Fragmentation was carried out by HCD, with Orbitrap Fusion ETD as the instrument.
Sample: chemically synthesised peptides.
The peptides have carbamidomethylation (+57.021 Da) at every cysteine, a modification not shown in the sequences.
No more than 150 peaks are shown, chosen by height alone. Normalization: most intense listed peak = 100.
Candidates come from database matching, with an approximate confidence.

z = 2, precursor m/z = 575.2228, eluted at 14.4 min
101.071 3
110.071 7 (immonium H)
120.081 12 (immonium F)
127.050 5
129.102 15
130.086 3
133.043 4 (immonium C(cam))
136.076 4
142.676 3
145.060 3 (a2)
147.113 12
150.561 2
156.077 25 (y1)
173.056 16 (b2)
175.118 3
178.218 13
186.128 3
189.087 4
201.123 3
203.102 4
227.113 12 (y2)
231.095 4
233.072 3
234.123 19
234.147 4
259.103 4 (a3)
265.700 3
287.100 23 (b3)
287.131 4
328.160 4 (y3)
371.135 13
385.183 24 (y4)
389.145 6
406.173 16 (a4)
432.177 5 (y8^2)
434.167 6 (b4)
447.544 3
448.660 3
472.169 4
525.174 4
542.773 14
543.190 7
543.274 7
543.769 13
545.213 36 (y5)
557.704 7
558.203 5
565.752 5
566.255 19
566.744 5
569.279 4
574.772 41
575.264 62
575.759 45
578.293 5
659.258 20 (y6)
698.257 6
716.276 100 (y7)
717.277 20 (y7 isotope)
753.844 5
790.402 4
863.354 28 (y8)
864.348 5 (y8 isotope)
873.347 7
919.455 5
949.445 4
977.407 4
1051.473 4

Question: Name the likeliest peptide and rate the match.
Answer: GDNFGNCGTAH (99%)

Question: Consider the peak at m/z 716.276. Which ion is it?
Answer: Peak m/z 716.276 -> y7: the last 7 residues (GNCGTAH), charge 1+.

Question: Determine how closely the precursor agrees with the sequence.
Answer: Calculation gives m/z 575.2225, hence an error of +0.5 ppm.